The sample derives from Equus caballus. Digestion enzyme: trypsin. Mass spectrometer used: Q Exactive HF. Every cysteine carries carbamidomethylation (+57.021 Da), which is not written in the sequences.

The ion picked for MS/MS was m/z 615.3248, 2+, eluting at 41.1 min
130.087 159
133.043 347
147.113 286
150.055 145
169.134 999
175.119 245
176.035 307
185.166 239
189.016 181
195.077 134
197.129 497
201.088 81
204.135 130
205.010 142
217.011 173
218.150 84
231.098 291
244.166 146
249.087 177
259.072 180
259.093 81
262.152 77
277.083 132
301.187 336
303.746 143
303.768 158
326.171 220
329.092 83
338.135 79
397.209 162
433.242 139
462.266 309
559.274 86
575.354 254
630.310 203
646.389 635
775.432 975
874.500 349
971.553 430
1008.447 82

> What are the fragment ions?
- 175.119: y1+
- 262.152: y2+
- 462.266: y4+
- 575.354: y5+
- 646.389: y6+
- 775.432: y7+
- 874.500: y8+
- 971.553: y9+
- 259.093: b2+
- 338.135: b3-H2O+
- 231.098: a2+
- 326.171: internal EPV
- 397.209: internal PVEA

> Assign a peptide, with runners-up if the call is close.
EEPVEALTVSR
Certainty: confident

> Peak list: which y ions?
y1, y2, y4, y5, y6, y7, y8 and y9.